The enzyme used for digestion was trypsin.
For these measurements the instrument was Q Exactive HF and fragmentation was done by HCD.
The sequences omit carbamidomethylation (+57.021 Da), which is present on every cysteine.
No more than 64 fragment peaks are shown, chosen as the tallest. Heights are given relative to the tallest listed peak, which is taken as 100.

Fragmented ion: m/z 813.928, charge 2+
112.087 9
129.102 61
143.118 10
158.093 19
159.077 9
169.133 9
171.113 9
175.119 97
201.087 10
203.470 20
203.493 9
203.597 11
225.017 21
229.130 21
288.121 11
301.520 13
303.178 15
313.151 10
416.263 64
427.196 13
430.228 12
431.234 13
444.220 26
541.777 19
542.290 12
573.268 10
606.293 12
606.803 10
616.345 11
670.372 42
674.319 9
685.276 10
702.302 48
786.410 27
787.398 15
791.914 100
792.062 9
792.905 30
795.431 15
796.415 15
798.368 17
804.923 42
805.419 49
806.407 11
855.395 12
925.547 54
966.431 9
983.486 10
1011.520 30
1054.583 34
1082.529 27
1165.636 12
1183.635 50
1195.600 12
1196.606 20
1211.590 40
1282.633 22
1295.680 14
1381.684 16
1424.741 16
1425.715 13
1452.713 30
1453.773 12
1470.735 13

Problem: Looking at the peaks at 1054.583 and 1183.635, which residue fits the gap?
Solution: Difference 129.052, in line with glutamate (E) (residue mass 129.043).

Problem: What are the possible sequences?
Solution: TGEREELPVAEAVAR
Conf.: 0.99

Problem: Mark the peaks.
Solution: 112.09 [imm R-NH3]; 143.12 [int. VA-CO]; 158.09 [y1-NH3]; 159.08 [b2]; 171.11 [int. VA]; 175.12 [y1]; 201.09 [int. AE]; 229.13 [y2-NH3]; 288.12 [b3]; 416.26 [y4]; 427.20 [b4-NH3]; 444.22 [b4]; 541.78 [b10++]; 573.27 [b5]; 606.29 [b11++]; 616.35 [y6]; 670.37 [y12++]; 685.28 [b6-NH3]; 702.30 [b6]; 795.43 [y8-NH3]; 798.37 [b7-NH3]; 804.92 [prec-H2O++]; 805.42 [prec-NH3++]; 925.55 [y9]; 1011.52 [b9]; 1054.58 [y10]; 1082.53 [b10]; 1165.64 [y11-H2O]; 1183.64 [y11]; 1211.59 [b11]; 1282.63 [b12]; 1381.68 [b13]; 1424.74 [a14]; 1452.71 [b14]

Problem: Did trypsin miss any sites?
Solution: 1, C-terminal to R4.

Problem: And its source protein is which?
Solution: Proline--tRNA ligase (proS, A0ABY6IFW4), residues 547 to 561.

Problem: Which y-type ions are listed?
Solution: y1, y4, y6, y9, y10, y11 and y12.